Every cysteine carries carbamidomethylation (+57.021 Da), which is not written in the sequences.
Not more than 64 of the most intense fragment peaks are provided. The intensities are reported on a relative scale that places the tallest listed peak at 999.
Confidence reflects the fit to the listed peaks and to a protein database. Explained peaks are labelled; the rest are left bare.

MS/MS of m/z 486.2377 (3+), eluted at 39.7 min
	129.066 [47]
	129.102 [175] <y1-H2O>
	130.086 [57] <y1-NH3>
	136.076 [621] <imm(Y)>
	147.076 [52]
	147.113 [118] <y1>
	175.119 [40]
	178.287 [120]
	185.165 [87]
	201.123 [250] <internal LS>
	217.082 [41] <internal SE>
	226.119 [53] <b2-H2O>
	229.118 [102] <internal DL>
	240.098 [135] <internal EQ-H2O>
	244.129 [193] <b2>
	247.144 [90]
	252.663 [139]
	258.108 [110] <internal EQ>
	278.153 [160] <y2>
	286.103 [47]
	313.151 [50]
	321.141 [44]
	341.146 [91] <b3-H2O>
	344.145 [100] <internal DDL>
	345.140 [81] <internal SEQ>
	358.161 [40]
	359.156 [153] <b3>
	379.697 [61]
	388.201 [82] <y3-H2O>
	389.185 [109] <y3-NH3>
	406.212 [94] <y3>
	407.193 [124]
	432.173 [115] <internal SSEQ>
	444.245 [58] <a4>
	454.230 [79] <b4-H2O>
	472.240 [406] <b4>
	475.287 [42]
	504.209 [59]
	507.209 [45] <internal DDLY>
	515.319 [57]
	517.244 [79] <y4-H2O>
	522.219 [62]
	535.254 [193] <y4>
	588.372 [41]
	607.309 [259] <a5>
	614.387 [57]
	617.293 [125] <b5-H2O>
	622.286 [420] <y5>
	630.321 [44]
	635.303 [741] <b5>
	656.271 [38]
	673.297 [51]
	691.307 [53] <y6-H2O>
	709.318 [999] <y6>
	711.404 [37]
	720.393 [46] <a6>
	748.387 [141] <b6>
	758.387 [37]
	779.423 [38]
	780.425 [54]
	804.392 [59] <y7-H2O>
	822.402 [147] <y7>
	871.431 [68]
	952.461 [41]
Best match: KDDLYLSSEQMK
Estimated probability: 99%
Next best: none found
Mods: none
Chemical formula: C62H101N15O23S
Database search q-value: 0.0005
Taxon: Escherichia coli
Neutral mass: 1455.691 Da
Order taken from the database: K1-D2

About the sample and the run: The sample originates from Escherichia coli. The study develops and validates false-discovery-rate estimation for protein-protein interactions identified by crosslinking mass spectrometry in E. coli. In this dataset, complexes affinity-purified from E. coli K12 strains with endogenously SPA-tagged RpoB, NusG or YacL were crosslinked with the photoactivatable crosslinker sulfo-SDA. Crosslinked peptides were separated by size exclusion and acquired per fraction in duplicate injections to map the binding site of YacL on RNA polymerase. Sample conditions: run type: fraction series; strain: K12; material: affinity pull-down eluate from cell lysate; genotype: SPA-tagged rpoB; treatment: anti-FLAG pull-down, bait RpoB; extract: sulfo-SDA crosslinked tryptic peptides, peptide size exclusion fraction; fraction: SEC fraction 11. Protease: trypsin. Instrument of acquisition: Orbitrap Fusion Lumos.